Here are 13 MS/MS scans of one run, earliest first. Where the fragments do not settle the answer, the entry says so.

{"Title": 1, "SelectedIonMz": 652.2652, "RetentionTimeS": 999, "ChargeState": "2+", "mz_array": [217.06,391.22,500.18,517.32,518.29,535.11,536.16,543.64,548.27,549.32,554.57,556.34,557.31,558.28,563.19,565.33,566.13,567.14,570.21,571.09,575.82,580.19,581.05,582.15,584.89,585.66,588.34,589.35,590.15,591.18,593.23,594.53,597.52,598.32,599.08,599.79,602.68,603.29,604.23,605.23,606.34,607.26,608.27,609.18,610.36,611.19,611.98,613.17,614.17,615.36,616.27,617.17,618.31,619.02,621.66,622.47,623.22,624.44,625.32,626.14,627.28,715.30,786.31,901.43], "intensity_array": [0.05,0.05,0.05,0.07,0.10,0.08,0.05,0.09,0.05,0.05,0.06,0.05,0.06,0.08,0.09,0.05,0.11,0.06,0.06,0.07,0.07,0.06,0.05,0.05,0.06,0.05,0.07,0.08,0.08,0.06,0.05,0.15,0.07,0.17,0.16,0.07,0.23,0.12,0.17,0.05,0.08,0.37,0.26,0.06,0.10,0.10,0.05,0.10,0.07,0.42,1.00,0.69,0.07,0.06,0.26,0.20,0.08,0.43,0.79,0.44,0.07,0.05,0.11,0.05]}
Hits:
1) SEANDAVNSS(ph)TK at M+1 - 35%
2) SEANDAVNS(ph)STK at M+1 - 35%
3) SEANDAVNSST(ph)K at M+1 - 10%
Too few site-determining ions to place the modification firmly.
Interpreted peaks (best match): {"y5": 616.27, "y6": 715.30, "y7": 786.31, "y8": 901.43, "y10++": 543.64, "b2": 217.06, "b5": 517.32, "b6": 588.34, "y5-H3PO4": 518.29, "y5-H2O": 598.32, "b5-NH3": 500.18, "b6-H2O": 570.21, "parent-H3PO4++": 602.68}

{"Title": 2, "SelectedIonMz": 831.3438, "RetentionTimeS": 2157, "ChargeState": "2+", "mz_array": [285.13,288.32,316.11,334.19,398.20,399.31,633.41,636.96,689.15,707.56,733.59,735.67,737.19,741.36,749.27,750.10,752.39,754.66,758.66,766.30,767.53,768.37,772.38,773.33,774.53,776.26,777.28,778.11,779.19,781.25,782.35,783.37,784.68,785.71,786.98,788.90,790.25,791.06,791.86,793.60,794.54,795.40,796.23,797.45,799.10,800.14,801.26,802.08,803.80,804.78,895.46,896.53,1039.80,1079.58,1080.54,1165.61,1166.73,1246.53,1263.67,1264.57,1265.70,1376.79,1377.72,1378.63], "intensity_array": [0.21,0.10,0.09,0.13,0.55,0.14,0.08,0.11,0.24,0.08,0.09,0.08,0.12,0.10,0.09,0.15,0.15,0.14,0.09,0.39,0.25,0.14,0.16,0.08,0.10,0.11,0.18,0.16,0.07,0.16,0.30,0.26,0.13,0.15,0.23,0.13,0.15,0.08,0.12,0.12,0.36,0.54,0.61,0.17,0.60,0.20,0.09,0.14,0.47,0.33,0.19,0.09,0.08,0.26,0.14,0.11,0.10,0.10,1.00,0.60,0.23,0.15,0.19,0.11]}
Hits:
1) M(ox)HLPSPTDSNFY(ph)R at M+1 - 55%
2) M(ox)HLPSPTDS(ph)NFYR at M+1 - 15%
Too few site-determining ions to place the modification firmly.
Interpreted peaks (best match): {"y5": 766.30, "y10": 1263.67, "b2": 285.13, "b3": 398.20, "b8": 895.46, "y5-NH3": 749.27, "y10-NH3": 1246.53, "a7": 752.39, "b3 isotope": 399.31, "b8 isotope": 896.53, "y10 isotope": 1264.57}

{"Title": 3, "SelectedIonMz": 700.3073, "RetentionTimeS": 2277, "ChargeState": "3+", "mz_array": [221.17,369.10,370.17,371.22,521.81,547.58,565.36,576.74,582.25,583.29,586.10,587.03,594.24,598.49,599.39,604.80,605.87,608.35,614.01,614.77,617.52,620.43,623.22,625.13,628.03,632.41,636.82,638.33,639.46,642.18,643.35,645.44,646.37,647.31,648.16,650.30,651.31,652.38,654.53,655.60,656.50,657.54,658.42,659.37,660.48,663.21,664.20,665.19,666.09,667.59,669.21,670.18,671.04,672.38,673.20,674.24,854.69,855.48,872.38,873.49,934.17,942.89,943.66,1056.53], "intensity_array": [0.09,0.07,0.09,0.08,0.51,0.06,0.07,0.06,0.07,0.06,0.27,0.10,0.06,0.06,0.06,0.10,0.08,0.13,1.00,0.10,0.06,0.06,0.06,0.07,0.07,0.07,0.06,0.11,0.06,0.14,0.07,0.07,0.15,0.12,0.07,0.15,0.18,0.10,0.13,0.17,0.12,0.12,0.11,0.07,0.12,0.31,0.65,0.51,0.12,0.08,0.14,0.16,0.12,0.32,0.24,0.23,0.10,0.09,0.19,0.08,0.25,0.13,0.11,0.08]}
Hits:
1) NVSAGTQDVPSPPSDY(ph)VER at M+1 - 85%
Interpreted peaks: {"y4": 646.37, "y8++": 521.81, "y9++": 565.36, "y10++": 614.01, "y11++": 663.21, "y17++": 942.89, "b9": 872.38, "b11": 1056.53, "b14++": 669.21, "b14-H2O++": 660.48, "b9 isotope": 873.49}

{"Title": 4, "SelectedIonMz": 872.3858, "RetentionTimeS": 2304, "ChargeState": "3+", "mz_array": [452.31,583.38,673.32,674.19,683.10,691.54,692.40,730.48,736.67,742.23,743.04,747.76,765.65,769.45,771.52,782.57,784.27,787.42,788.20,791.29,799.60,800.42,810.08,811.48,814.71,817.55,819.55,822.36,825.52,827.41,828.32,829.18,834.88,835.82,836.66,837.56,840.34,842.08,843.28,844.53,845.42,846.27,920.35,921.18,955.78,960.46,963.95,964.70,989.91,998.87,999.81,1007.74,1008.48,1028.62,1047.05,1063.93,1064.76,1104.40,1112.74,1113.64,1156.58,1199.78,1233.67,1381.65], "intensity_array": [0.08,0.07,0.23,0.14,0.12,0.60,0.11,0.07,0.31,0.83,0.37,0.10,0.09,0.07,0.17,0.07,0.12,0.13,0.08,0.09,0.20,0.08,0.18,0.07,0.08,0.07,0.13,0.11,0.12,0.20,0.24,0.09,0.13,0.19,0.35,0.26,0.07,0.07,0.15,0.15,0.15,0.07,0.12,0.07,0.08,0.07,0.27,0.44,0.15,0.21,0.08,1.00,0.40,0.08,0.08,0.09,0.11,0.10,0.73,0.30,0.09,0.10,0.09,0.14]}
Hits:
1) ESSSPLSSNQSEPGSIALNSY(ph)HSR at M+1 - 85%
Interpreted peaks: {"y6": 843.28, "y12": 1381.65, "y12++": 691.54, "y14++": 799.60, "y16++": 920.35, "y17++": 963.95, "y18++": 1007.74, "y19++": 1063.93, "y20++": 1112.74, "y20+++": 742.23, "y22++": 1199.78, "b11": 1104.40, "b12": 1233.67, "b6-H2O": 583.38}

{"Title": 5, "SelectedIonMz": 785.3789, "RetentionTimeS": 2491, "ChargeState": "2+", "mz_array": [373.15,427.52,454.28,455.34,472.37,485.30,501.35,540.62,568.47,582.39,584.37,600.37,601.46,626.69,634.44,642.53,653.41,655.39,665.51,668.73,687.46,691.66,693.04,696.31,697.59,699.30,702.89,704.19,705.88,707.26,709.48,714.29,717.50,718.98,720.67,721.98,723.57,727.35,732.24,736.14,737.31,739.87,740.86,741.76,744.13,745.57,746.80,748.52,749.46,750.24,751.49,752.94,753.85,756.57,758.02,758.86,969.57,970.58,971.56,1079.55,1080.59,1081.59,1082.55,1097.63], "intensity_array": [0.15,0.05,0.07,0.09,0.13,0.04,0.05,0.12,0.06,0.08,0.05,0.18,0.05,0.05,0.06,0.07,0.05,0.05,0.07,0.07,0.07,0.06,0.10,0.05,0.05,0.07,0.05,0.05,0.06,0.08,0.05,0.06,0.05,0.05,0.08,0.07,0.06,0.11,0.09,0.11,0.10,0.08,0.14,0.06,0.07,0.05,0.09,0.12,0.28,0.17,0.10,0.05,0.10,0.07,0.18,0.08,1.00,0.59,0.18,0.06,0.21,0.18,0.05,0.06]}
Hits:
1) VSDAVQPNNY(ph)LIR at M+1 - 99%
Interpreted peaks: {"y7": 969.57, "y8": 1097.63, "b4": 373.15, "b5": 472.37, "b6": 600.37, "b7": 697.59, "y8-NH3": 1080.59, "b5-H2O": 454.28, "b6-H2O": 582.39, "b6 isotope": 601.46, "y7 isotope": 970.58, "y8-NH3 isotope": 1081.59}

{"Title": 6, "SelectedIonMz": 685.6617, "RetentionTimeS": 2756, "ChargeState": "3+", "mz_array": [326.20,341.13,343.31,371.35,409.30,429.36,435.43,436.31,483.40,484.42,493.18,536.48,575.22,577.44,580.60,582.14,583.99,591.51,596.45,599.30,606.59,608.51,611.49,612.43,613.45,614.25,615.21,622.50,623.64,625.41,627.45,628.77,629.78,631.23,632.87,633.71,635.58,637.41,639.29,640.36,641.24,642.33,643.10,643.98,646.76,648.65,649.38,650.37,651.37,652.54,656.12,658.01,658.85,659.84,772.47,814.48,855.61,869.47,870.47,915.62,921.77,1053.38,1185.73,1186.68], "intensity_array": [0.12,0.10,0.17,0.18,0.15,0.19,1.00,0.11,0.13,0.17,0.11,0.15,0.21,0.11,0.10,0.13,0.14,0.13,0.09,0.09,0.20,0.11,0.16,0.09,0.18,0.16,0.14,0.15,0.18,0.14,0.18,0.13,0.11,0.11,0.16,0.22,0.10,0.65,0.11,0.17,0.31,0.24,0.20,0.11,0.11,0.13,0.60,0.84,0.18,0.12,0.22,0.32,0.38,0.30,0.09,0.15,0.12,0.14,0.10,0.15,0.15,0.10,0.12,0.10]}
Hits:
1) LVQAAQMLQSDPY(ph)SVPAR at M+1 - 40%
2) LVQAAQMLQ(deam)SDPY(ph)SVPAR - 35%
A deamidated peptide is hard to tell from a heavier isotope of the unmodified one.
Interpreted peaks (best match): {"y3": 343.31, "y6": 772.47, "y7": 869.47, "y7++": 435.43, "y9++": 536.48, "y16++": 921.77, "b3": 341.13, "b6": 611.49, "b8": 855.61, "b11": 1185.73, "y3-NH3": 326.20, "b5 or b9-H2O++": 483.40, "b11 isotope": 1186.68}

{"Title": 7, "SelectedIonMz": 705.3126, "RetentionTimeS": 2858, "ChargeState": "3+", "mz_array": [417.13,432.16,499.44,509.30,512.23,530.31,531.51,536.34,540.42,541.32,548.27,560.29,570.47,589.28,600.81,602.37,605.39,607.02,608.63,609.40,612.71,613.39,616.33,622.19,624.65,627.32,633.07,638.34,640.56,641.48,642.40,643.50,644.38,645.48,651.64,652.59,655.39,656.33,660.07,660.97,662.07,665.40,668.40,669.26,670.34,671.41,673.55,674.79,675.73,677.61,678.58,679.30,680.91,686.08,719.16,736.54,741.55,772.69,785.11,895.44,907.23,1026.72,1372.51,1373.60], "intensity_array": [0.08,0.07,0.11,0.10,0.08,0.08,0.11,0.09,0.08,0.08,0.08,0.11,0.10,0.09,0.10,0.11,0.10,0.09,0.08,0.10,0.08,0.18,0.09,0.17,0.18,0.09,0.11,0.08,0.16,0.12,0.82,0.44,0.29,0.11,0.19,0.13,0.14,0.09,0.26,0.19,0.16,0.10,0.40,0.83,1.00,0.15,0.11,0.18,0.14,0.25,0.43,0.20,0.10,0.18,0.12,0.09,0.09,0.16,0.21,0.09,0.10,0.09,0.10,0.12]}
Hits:
1) SSPLGQNDNS(ph)EYVPMLPGK at M+1 - 20%
2) SSPLGQNDNSEY(ph)VPMLPGK at M+1 - 15%
3) SS(ph)PLGQNDNSEYVPMLPGK at M+1 - 10%
4) SSPLGQNDN(deam)S(ph)EYVPMLPGK - 5%
Interpreted peaks (best match): {"y6": 642.40, "y7": 741.55, "y10++": 600.81, "y13++": 772.69, "b6": 570.47, "b11++": 605.39, "b12": 1372.51, "b13++": 736.54, "b14++": 785.11, "b16++": 907.23, "y11-H3PO4++": 608.63, "b9-H2O": 895.44, "b13-H3PO4": 1373.60, "y6 isotope": 643.50}

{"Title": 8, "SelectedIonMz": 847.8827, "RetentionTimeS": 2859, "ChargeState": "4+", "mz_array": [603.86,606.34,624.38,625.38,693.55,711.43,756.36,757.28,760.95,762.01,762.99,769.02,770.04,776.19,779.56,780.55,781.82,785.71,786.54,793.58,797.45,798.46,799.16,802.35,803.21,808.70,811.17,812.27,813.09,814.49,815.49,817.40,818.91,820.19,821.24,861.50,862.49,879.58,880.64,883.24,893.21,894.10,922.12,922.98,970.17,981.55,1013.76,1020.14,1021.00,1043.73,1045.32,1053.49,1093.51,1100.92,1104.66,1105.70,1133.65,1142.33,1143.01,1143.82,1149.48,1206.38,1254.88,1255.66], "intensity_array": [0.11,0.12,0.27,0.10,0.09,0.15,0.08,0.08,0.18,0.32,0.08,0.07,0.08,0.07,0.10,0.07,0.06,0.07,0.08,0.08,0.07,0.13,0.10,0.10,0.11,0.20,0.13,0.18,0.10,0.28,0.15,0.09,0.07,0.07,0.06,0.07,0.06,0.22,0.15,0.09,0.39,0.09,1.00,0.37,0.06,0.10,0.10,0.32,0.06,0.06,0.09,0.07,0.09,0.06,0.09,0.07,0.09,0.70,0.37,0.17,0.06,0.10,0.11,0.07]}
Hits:
1) TQTPPVSPAPQPTEERLPSS(ph)PVY(ph)EDAASFK at M+2 - 35%
2) TQTPPVSPAPQPTEERLPSS(ph)PVYEDAAS(ph)FK at M+2 - 20%
3) TQTPPVSPAPQPTEERLPS(ph)SPVY(ph)EDAASFK at M+2 - 10%
4) TQTPPVSPAPQPTEERLPS(ph)SPVYEDAAS(ph)FK at M+2 - 5%
Too few site-determining ions to place the modification firmly.
Interpreted peaks (best match): {"y13++": 779.56, "y18++": 1093.51, "y19++": 1142.33, "y19+++": 762.01, "y21++": 1254.88, "y23+++": 893.21, "y24+++": 922.12, "b6": 624.38, "b7": 711.43, "b9": 879.58, "b11": 1104.66, "b6-H2O": 606.34, "b9-H2O": 861.50, "y10++ or y15-H2O+++": 603.86, "y20++ or y10": 1206.38, "b6 isotope": 625.38, "b9 isotope": 880.64, "b11 isotope": 1105.70}

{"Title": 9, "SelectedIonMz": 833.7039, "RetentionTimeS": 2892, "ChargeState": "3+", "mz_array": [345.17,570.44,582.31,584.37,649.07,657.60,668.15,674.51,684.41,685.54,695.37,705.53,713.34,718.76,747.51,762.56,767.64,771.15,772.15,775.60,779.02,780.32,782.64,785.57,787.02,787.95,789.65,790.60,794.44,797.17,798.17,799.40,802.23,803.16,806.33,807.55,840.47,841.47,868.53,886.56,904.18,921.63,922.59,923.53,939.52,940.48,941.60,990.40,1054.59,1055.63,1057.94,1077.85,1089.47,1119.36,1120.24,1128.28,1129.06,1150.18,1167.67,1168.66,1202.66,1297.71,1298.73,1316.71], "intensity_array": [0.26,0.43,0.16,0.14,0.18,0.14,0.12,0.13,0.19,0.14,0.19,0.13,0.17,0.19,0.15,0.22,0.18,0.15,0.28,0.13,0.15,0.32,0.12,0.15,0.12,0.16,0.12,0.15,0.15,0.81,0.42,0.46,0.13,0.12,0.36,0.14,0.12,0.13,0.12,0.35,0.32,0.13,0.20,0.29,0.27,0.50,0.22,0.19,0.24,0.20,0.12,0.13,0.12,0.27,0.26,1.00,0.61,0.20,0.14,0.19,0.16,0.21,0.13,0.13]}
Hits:
1) Q(deam)LNY(ph)IQVDLEGGSDSDNPQTPK - 50%
2) QLN(deam)Y(ph)IQVDLEGGSDSDNPQTPK - 20%
3) QLNY(ph)IQVDLEGGSDSDNPQTPK at M+1 - 15%
A deamidated peptide is hard to tell from a heavier isotope of the unmodified one.
Interpreted peaks (best match): {"y5": 570.44, "y6": 684.41, "y7": 799.40, "y8": 886.56, "y12": 1202.66, "y15++": 780.32, "b5": 713.34, "b6": 841.47, "b7": 940.48, "b9": 1168.66, "b10": 1297.71, "y8-H2O": 868.53, "b4-H2O": 582.31, "b5-H2O": 695.37, "b7-NH3": 923.53, "b7 isotope": 941.60, "b10 isotope": 1298.73}

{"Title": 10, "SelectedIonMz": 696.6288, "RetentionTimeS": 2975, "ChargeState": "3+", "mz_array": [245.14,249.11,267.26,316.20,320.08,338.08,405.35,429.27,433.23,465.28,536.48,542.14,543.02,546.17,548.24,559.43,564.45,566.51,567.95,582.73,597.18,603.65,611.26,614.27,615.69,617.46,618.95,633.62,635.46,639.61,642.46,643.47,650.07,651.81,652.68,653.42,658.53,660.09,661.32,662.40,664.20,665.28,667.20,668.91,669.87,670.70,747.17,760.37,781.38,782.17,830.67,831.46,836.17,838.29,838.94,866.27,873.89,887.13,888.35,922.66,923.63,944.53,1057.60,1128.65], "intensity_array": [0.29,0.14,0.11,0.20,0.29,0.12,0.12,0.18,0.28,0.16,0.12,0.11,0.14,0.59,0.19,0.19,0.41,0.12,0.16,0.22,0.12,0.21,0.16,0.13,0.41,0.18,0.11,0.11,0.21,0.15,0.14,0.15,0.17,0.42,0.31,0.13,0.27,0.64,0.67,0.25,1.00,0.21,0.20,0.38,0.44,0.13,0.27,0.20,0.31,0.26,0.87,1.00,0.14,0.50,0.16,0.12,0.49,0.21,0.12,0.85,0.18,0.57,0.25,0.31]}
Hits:
1) DEALSDGDDLRDFPS(ph)DLK - 80%
Interpreted peaks: {"y4": 542.14, "y8": 1057.60, "y14++": 830.67, "y15++": 887.13, "y16+++": 615.69, "y17+++": 658.53, "b2": 245.14, "b3": 316.20, "b4": 429.27, "b12++": 651.81, "y14-H3PO4++": 781.38, "y16++ or b17-H3PO4++": 922.66, "parent-H3PO4+++": 664.20}

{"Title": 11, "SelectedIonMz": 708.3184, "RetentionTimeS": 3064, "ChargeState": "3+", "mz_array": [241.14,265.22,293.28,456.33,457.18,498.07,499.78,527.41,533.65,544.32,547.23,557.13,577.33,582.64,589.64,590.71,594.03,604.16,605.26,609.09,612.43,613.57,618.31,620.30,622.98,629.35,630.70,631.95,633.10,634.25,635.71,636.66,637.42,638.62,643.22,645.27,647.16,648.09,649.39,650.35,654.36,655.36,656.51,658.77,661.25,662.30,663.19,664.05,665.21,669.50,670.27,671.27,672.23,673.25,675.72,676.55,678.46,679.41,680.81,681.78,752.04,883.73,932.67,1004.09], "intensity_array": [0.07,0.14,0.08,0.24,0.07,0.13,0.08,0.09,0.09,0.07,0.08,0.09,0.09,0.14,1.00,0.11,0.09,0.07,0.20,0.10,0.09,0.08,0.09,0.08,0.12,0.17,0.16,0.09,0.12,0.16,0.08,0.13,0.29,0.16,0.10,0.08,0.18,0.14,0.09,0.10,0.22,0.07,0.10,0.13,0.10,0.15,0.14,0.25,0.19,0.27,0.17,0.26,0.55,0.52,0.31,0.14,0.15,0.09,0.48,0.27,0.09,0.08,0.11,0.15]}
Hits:
1) EEPPS(ph)PIEAT(ph)PPQSLLEK at M+1 - 95%
Interpreted peaks: {"y5": 589.64, "y9++": 547.23, "y10++": 582.64, "y11++": 647.16, "y13++": 752.04, "y16++": 932.67, "b5": 620.30, "b2-H2O": 241.14, "b12-H3PO4++ or y12-H3PO4++": 654.36, "parent-H3PO4+++": 675.72, "y5 isotope": 590.71}

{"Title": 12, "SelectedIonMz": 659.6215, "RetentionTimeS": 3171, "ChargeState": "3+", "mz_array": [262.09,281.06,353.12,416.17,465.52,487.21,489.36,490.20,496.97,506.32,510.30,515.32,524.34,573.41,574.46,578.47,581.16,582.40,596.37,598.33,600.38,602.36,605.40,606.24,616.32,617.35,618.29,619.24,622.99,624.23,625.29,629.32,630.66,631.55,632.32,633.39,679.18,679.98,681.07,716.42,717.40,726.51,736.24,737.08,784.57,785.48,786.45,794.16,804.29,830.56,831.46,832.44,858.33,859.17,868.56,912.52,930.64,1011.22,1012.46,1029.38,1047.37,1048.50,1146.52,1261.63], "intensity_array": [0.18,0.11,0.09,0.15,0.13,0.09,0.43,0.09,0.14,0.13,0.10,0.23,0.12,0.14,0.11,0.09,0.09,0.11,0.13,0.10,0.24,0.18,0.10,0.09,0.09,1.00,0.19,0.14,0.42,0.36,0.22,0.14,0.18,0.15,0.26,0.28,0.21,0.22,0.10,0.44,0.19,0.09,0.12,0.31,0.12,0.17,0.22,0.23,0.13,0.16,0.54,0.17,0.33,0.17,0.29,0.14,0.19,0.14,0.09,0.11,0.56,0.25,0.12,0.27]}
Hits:
1) ELFDDPSY(ph)VN(deam)VQNLDK - 85%
Interpreted peaks: {"y2": 262.09, "y4": 489.36, "y5": 617.35, "y6": 716.42, "y7": 831.46, "y8": 930.64, "y12++": 737.08, "b8": 1047.37, "b8++": 524.34, "b9": 1146.52, "b10": 1261.63, "b14++": 858.33, "y5-NH3": 600.38, "b8-H2O": 1029.38, "b8-H2O++": 515.32, "y4 isotope": 490.20, "y5 isotope": 618.29, "y7 isotope": 832.44, "b8 isotope": 1048.50}

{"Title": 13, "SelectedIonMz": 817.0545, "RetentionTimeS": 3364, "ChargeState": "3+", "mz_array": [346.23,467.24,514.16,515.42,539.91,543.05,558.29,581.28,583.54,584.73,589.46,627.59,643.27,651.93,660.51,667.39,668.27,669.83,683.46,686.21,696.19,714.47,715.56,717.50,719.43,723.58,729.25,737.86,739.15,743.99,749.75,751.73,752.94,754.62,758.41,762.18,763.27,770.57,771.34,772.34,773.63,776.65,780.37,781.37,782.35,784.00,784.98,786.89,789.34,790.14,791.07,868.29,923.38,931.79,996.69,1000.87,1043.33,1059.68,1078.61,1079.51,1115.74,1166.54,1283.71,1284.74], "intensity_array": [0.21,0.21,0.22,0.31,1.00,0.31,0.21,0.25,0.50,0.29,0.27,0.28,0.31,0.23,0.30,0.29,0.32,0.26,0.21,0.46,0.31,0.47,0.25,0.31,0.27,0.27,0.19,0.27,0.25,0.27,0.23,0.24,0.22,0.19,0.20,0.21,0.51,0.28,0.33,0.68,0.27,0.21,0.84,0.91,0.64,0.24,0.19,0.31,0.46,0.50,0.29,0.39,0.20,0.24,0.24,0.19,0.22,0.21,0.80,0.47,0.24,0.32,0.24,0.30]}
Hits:
1) FVVIQNEDLGPASPLDSTFY(ph)R at M+1 - 70%
2) FVVIQNEDLGPASPLDS(ph)TFYR at M+1 - 10%
Too few site-determining ions to place the modification firmly.
Interpreted peaks (best match): {"y6": 868.29, "y8": 1078.61, "y8++": 539.91, "y9++": 583.54, "y11++": 667.39, "y12++": 696.19, "y16++": 931.79, "b3": 346.23, "b10": 1115.74, "b10++": 558.29, "b12": 1283.71, "b13++": 686.21, "b6-H2O": 683.46, "y8 isotope": 1079.51}

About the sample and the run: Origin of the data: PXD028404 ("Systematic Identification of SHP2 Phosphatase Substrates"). The analysed material came from Homo sapiens. Experimental condition: strain: HEK293 SHP2 knockout; material: cells; genotype: SHP2 C459S/D425A substrate-trapping mutant; treatment: EGF; extract: global, PT66 phosphotyrosine antibody and PolyMAC enrichment. The sample was digested using trypsin. Tandem mass spectra were obtained on LTQ Orbitrap Velos by means of CID fragmentation. Fragment masses are of low resolution, good to about 0.5 m/z.